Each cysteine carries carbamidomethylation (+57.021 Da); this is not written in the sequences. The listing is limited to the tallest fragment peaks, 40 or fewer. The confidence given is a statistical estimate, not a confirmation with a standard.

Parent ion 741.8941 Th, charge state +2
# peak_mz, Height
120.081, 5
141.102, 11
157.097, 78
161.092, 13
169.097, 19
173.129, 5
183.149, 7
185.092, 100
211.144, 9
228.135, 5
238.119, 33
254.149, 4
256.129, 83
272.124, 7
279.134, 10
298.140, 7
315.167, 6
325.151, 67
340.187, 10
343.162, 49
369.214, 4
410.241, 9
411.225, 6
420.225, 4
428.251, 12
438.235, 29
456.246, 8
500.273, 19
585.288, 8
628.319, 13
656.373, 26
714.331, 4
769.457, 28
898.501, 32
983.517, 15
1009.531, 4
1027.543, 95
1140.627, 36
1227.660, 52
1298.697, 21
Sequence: SPASIEELRPLEAA (confident, 99%)
Modified residues: none
Chemical formula: C64H107N17O23
Calculated monoisotopic mass: 1481.7726 Da
Intensity explained: 94%
Backbone bonds with an ion: 9 of 13
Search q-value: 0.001
Species: Mus musculus
Measured neutral mass: 1481.774 Da
Cleavage: one end was not made by the enzyme
Residues the ladder does not order: S1-P2, P10-E12
Assigned peaks: {"161.092": "y2", "500.273": "y5", "656.373": "y6", "769.457": "y7", "898.501": "y8", "1027.543": "y9", "1140.627": "y10", "1227.660": "y11", "1298.697": "y12", "185.092": "b2", "256.129": "b3", "343.162": "b4", "456.246": "b5", "585.288": "b6", "714.331": "b7", "983.517": "b9", "272.124": "y3-H2O", "1009.531": "y9-H2O", "238.119": "b3-H2O", "325.151": "b4-H2O", "438.235": "b5-H2O", "157.097": "a2", "228.135": "a3", "315.167": "a4", "428.251": "a5", "141.102": "int. PA-CO", "169.097": "int. PA", "183.149": "int. PL-CO", "211.144": "int. PL", "340.187": "int. PLE", "369.214": "int. PASI", "411.225": "int. PLEA"}

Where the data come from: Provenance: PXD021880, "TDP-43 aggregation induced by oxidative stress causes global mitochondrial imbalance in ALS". The sample comes from Mus musculus. Protease used: trypsin. Instrument = Q Exactive HF. Processing: isotope clusters collapsed and converted to charge 1; other peaks left as measured.